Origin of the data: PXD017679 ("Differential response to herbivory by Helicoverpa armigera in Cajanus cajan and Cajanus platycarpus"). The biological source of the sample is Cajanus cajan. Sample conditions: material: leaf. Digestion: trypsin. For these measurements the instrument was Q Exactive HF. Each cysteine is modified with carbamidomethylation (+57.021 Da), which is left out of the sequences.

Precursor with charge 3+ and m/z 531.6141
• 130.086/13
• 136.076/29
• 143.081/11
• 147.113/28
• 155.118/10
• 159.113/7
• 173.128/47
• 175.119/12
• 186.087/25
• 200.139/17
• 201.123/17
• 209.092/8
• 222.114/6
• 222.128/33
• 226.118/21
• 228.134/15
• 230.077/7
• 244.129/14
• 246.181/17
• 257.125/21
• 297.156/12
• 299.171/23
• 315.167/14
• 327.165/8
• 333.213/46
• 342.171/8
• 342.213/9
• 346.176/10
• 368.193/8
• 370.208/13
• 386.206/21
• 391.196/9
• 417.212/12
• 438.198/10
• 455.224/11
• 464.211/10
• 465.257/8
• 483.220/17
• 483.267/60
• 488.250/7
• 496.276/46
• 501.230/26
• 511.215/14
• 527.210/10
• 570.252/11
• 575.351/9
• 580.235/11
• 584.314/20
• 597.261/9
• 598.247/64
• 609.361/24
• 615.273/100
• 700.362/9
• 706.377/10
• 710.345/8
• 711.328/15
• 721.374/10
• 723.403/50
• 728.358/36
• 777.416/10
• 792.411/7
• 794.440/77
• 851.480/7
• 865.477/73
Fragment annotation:
615.273  b6
794.440  y7
865.477  y8
598.247  b6-17
723.403  y6
496.276  y4
333.213  y3
728.358  b7
136.076  Y immonium
147.113  y1
501.230  b5
186.087  AN internal
609.361  y5
299.171  NIA internal
257.125  AAN internal
226.118  b2-18
386.206  b4
483.220  b5-18
246.181  y2
200.139  KA internal
228.134  NI internal
711.328  b7-17
315.167  b3
244.129  b2
130.086  y1-17
370.208  NIAA internal
297.156  b3-18
143.081  AA internal
706.377  y6-17
777.416  y7-17
597.261  b6-18
700.362  a7
391.196  b8-18^2
368.193  b4-18
710.345  b7-18
230.077  DN internal
Ranking:
1) DKAADNIAANLYSVK 99%
Mods: none
Molecular formula: C69H113N19O24
Error: -0.1 ppm
Bonds covered: 13 of 14
Precursor neutral mass: 1591.820 Da
Residues the ladder does not order: D1-K2